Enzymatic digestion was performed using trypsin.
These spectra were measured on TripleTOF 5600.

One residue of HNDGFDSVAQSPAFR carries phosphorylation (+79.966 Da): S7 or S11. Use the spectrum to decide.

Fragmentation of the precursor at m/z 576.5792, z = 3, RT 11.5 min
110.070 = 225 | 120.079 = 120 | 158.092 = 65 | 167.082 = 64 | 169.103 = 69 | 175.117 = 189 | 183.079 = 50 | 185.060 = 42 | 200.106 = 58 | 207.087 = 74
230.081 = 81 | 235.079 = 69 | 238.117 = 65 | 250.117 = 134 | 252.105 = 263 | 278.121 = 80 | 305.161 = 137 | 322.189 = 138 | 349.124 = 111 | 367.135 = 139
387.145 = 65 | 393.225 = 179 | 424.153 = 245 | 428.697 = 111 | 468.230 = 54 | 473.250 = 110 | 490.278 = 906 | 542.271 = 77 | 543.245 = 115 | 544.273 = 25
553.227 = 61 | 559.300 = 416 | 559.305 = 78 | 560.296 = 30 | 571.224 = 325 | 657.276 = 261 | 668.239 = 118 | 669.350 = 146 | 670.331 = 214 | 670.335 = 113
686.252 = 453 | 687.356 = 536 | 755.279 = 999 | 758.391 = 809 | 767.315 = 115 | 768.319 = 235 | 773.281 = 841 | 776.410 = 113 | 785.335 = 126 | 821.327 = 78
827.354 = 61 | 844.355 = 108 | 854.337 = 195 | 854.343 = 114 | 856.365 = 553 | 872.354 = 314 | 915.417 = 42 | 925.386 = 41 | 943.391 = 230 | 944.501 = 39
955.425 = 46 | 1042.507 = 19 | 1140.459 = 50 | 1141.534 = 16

The modification sits at S11, so the peptide is HNDGFDSVAQS(+79.97)PAFR. When tested against b7 at 773.281, y7 at 856.365 and b8 at 872.354, the placement at S11 holds and the placement at S7 does not.

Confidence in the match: 99%
Peak assignments: b7-H2O at 755.279, y4 at 490.278, b7 at 773.281, y7-H3PO4 at 758.391, y7 at 856.365, y6-H3PO4 at 687.356, b6 at 686.252, y5-H3PO4 at 559.300, b5 at 571.224, b8 at 872.354, b2 at 252.105, y5 at 657.276, b4 at 424.153, y6-NH3 at 768.319, b9 at 943.391, immonium H at 110.070, y1 at 175.117, y3 at 393.225, b3 at 367.135, y2 at 322.189, y2-NH3 at 305.161, y6 at 785.335, immonium F at 120.079, b6-H2O at 668.239, y6-H2O at 767.315, b8-H2O at 854.343, y7(2+) at 428.697, b3-H2O at 349.124, y4-NH3 at 473.250, a8 at 844.355, b2-NH3 at 235.079, b7(2+) at 387.145, y1-NH3 at 158.092, b11-H3PO4 at 1140.459, y8 at 955.425, b9-H2O at 925.386, y9-H3PO4 at 944.501